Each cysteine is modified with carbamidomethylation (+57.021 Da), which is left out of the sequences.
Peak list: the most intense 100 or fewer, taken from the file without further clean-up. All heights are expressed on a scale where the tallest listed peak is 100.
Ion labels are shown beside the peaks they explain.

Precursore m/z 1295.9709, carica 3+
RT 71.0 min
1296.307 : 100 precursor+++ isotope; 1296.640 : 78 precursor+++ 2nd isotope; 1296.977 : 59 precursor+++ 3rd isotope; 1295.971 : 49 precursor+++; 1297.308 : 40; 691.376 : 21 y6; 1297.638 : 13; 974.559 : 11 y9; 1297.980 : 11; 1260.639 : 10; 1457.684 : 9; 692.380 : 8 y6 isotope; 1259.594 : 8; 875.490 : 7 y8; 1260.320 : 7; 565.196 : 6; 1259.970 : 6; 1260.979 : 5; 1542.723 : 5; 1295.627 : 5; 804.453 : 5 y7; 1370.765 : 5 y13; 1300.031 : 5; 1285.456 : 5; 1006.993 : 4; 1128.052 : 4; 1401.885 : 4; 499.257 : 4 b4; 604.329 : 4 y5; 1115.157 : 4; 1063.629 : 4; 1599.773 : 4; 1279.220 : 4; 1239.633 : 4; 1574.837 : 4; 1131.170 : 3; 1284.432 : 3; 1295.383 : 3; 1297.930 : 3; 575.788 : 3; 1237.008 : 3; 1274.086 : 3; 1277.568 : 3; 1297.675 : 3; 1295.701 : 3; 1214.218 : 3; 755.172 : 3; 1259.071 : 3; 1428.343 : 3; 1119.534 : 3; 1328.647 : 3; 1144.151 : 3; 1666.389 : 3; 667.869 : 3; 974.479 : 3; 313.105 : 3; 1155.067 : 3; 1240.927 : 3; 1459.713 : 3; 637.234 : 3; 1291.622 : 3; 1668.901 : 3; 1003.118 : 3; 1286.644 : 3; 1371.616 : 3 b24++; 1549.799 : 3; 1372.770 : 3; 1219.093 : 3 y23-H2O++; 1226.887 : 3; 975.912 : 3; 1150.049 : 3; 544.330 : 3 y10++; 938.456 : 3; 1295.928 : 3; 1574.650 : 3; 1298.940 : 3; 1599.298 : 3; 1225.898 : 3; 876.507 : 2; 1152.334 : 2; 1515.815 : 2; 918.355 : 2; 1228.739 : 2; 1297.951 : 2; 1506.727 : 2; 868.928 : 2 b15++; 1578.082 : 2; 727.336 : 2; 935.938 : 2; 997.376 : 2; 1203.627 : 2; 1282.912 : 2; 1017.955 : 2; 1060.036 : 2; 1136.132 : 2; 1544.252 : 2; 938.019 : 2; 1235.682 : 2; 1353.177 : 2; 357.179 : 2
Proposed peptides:
* FHLTPLSYETLEFASGFASEQCPEGIVAISTNTLR | 0.90
Modifications: only the fixed ones; Chemical formula: C174H265N43O56S; Calculated mass: 3884.8931 Da; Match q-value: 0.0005; Organism: Homo sapiens; Observed mass: 3884.891 Da; Order taken from the database: F1-T4, P5-S15, G16-C22, P23-E24, T31-R35

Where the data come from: This sample is of Homo sapiens origin. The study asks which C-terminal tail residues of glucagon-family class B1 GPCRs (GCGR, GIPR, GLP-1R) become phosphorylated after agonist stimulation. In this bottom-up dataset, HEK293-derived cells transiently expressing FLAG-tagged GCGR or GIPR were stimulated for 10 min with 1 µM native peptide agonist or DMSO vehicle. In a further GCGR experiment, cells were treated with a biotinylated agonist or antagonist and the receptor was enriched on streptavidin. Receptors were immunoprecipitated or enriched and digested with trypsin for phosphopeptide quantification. Experimental condition: strain: FreeStyle 293-F; material: cells; treatment: vehicle (DMSO); time: 10 min. The protease here was trypsin.